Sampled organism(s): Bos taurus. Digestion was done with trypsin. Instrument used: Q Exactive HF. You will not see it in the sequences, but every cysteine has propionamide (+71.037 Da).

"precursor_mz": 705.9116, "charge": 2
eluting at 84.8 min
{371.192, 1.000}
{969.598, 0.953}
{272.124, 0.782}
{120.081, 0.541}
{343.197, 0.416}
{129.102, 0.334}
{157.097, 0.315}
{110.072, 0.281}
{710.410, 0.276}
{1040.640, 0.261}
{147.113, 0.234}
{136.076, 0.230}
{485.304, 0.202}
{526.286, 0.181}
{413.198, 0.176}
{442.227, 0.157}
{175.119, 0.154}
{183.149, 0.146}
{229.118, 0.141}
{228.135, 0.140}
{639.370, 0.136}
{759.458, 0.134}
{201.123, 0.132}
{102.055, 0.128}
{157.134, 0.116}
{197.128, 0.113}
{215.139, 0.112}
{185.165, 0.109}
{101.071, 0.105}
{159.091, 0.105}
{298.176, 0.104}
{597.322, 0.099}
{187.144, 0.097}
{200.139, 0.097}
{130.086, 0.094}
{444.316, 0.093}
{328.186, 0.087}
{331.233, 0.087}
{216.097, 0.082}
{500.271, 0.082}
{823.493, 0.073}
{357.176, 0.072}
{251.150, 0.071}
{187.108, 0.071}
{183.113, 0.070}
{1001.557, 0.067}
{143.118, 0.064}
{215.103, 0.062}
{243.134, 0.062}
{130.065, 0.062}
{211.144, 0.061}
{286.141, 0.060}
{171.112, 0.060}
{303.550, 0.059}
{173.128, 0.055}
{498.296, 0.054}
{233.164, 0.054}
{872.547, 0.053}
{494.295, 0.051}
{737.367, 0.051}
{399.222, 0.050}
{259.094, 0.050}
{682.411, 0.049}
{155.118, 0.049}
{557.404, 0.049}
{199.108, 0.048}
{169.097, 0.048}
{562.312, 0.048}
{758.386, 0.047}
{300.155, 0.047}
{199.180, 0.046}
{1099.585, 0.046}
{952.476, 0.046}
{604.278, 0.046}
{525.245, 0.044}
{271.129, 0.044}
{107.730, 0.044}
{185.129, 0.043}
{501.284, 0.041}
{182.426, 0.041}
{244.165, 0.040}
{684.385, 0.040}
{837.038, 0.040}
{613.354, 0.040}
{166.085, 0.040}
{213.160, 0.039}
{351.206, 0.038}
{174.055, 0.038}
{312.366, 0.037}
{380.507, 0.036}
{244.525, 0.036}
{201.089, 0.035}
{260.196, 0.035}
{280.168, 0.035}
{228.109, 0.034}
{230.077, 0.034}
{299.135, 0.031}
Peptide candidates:
- (carb)-LDVAPISDIIAIK (confidence 90%)
Modified residues: carbamylation on the N-terminus; Calculated monoisotopic mass: 1409.8130 Da; Mass error: -3.1 ppm; From protein: Electron transfer flavoprotein subunit alpha, mitochondrial (ETFA, Q2KJE4); Position in protein: 127-139; Protein's organism: Bos taurus; Neutral mass: 1409.809 Da; Residues the ladder does not order: S7-D8
Peak annotations:
y1	147.113
y2	260.196
y3	331.233
y4	444.316
y5	557.404
y7	759.458
y8	872.547
y9	969.598
y9++	485.304
y10	1040.640
b1	157.097
b2	272.124
b3	371.192
b4	442.227
y1-NH3	130.086
a1	129.102
a3	343.197
internal-VA-CO	143.118
internal-IA-CO	157.134
internal-AP	169.097
internal-VA	171.112
internal-IS-CO	173.128
internal-IS-H2O	183.113
internal-PI-CO	183.149
internal-IA	185.129
internal-DV-CO	187.108
internal-IS	201.123
internal-PI	211.144
internal-DV	215.103
internal-DI	229.118
internal-PIS-H2O	280.168
internal-DVA	286.141
internal-PIS	298.176
internal-PISDI	526.286
internal-PISDII	639.370